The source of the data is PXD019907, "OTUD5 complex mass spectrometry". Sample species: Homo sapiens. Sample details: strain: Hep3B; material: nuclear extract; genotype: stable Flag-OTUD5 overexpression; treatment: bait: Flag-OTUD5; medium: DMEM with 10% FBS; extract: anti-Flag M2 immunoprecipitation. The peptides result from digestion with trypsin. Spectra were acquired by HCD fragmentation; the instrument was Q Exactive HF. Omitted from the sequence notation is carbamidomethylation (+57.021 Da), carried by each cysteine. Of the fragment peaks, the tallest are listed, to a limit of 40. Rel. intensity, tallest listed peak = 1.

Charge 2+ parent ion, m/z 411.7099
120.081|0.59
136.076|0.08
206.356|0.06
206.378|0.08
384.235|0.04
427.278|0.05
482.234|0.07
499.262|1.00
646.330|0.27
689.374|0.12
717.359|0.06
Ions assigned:
ion	m/z
b3	384.235
b4	499.262
b5	646.330
b6	717.359
b4-17	482.234
a6	689.374
Imm-F	120.081
First choice: RLNDFAS, 0.95
Chemical formula: C35H55N11O12; Mass error: +2.5 ppm; Matched intensity: 89%; Bond coverage: 4 of 6; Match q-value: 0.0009; Source protein: Cytochrome c oxidase subunit 5A, mitochondrial (COX5A, P20674); Protein positions: 98-104; Measured neutral mass: 821.405 Da; Termini: one end was not made by the enzyme; Order not fixed by the main ion series: R1-N3